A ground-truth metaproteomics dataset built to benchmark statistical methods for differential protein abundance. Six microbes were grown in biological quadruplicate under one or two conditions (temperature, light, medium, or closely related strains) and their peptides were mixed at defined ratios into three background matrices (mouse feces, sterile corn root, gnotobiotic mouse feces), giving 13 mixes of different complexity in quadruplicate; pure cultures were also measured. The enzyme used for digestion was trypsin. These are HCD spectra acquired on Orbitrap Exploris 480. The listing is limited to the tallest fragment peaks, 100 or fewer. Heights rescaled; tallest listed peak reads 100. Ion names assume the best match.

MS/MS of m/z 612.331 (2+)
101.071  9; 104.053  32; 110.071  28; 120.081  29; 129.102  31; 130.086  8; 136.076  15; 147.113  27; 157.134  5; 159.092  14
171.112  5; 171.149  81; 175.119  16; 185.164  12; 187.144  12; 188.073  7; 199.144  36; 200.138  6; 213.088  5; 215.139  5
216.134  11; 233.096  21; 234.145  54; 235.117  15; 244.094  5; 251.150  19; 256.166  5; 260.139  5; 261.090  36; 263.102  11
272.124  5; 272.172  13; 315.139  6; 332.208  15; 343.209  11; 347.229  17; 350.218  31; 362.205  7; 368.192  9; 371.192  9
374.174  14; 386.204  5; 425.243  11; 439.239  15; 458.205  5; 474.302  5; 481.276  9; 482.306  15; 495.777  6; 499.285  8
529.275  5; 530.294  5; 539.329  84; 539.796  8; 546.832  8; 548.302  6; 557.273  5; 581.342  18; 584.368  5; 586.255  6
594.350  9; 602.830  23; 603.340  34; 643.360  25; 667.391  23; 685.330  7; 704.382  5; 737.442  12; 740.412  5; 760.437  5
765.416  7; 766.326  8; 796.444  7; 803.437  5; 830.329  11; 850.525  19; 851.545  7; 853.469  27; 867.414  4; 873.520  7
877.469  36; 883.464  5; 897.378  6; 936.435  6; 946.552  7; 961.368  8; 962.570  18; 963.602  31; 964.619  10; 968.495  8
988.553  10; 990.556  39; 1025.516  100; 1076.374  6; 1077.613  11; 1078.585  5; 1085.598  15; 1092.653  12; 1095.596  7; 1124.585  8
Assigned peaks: y1 175.12, y2 272.17, y3 343.21, y5 539.33, y6 667.39, y7 853.47, y8 968.50, y9 1025.52, y10 1124.59, b2 199.14, b3 256.17, b4 371.19, b5 557.27, b6 685.33, a2 171.15, a5 529.28, internal VGD 272.12, internal VGDW 458.21, Q immonium 101.07, W immonium 159.09
Candidate sequences:
#1 VVGDWQPVAPR (confidence 99%)
Modifications: none
Chemical formula: C56H86N16O15
Observed mass: 1222.647 Da
Order taken from the database: P7-V8